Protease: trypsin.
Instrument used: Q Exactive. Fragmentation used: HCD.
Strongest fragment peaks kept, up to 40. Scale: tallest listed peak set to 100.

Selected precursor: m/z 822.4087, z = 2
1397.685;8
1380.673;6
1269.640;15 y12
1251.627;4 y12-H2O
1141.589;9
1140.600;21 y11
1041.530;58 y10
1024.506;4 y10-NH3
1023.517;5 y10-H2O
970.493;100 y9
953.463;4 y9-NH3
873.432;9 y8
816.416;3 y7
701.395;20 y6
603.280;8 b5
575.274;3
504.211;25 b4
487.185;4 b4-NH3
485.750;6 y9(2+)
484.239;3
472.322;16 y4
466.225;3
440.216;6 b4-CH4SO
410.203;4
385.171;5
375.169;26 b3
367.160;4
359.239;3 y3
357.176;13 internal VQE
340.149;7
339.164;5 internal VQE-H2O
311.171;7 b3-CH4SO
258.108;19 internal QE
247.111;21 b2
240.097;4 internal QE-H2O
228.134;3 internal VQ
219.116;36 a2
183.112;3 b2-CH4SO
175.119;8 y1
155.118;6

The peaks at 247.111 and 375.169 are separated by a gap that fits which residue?
Subtraction gives 128.058, which matches the residue mass of glutamine (Q) (128.059).

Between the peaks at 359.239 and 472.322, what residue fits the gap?
The interval measures 113.083 and matches leucine or isoleucine (L/I), residue mass 113.084.

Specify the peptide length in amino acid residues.
It has 15 residues.

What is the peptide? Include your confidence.
M(+15.99)VQEVAPGDNDLLAR
Confidence: 99%